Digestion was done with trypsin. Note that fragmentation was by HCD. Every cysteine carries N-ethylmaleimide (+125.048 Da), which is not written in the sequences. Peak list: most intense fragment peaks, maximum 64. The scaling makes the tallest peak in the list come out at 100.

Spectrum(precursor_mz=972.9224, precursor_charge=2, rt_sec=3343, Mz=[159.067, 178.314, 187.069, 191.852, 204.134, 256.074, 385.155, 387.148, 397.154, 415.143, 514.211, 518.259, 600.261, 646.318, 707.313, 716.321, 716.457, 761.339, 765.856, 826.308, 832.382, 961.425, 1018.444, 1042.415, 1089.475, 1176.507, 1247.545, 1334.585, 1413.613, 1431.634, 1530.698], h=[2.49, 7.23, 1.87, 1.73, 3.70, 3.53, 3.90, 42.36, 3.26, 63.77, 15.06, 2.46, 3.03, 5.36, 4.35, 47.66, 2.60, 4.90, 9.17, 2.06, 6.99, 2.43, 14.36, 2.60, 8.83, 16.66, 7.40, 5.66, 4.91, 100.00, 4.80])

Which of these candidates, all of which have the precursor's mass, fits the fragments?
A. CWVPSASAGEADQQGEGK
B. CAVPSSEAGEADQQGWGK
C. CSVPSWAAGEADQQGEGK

A: CWVPSASAGEADQQGEGK.

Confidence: confident
Annotated peaks: 187.069 = internal GE; 204.134 = y2; 387.148 = a2; 415.143 = b2; 514.211 = b3; 518.259 = y5; 646.318 = y6; 707.313 = y15-18^2+; 716.321 = y15^2+; 761.339 = y7; 765.856 = y16^2+; 832.382 = y8; 961.425 = y9; 1018.444 = y10; 1089.475 = y11; 1176.507 = y12; 1247.545 = y13; 1334.585 = y14; 1413.613 = y15-18; 1431.634 = y15; 1530.698 = y16